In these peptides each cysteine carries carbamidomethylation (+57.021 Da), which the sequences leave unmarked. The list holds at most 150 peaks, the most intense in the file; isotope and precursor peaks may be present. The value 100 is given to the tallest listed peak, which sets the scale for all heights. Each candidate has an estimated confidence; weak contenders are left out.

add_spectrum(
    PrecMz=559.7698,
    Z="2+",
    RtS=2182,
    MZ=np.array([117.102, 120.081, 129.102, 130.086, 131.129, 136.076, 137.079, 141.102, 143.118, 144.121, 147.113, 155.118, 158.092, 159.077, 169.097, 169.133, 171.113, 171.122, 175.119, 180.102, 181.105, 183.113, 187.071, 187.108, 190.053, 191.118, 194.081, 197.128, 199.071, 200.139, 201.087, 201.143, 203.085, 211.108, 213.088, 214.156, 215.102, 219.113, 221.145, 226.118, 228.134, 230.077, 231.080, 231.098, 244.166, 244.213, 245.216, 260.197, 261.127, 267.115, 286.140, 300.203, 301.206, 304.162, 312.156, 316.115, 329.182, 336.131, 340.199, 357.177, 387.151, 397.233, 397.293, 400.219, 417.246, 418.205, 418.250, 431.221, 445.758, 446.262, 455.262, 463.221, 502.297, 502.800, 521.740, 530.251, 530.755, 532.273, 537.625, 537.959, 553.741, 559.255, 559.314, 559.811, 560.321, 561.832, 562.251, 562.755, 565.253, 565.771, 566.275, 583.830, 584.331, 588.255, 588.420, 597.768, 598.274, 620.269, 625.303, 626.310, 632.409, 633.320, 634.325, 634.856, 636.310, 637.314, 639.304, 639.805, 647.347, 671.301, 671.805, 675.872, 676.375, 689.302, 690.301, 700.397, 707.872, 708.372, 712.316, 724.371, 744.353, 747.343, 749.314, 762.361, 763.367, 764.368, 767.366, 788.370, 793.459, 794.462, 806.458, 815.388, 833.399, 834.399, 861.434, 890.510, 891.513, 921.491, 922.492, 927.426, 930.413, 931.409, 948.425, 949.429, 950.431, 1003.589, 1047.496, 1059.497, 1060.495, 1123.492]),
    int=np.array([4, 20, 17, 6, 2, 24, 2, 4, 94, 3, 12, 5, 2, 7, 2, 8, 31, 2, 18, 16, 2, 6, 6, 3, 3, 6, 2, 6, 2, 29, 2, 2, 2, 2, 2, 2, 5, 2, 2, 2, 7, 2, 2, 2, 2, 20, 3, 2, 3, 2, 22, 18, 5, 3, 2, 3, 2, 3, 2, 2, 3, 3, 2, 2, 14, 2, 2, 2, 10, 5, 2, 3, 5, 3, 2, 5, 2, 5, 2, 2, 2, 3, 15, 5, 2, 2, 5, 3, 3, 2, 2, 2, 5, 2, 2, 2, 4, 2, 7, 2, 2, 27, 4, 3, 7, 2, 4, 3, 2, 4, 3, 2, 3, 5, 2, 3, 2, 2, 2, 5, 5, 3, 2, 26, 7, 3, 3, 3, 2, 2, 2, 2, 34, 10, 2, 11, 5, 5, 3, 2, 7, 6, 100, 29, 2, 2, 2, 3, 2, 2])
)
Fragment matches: a2 (143.12); a2 13C (144.12); y1-NH3 (158.09); internal-DA-CO (159.08); b2 (171.11); y1 (175.12); internal-DA (187.07); internal-VD-CO (187.11); internal-AE (201.09); internal-ET-H2O (213.09); internal-VD (215.10); internal-ET (231.10); b3 (286.14); y2 (304.16); internal-DAE (316.12); a4 (329.18); b4 (357.18); y3-NH3 (400.22); y3 (417.25); y3 13C (418.25); y4 (532.27); y5 (633.32); y5 13C (634.33); y6-H2O (744.35); y6 (762.36); y6 13C (763.37); y6 13C2 (764.37); y7 (833.40); y7 13C (834.40); y8-H2O (930.41); y8-H2O 13C (931.41); y8 (948.43); y8 13C (949.43); y8 13C2 (950.43); y9 (1047.50)
Ranking:
- AVDAETDLER (99%)
Calculated monoisotopic mass: 1117.5251 Da
Explained intensity: 50%
Backbone bonds with an ion: 9 of 9
Organism: Entamoeba histolytica
Precursor neutral mass: 1117.525 Da
Order taken from the database: none

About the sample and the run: The sample was prepared from Entamoeba histolytica HM-1:IMSS. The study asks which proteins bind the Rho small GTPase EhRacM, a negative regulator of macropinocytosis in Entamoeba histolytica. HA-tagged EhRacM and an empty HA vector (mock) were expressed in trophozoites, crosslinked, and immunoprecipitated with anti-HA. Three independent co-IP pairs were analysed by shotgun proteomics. The sample: strain: HM-1:IMSS; material: trophozoites; genotype: HA-EhRacM overexpression; treatment: DSP crosslinking; medium: BIS medium; extract: anti-HA co-immunoprecipitation eluate. The peptides come from proteins digested with trypsin. MS used: Orbitrap Fusion Lumos.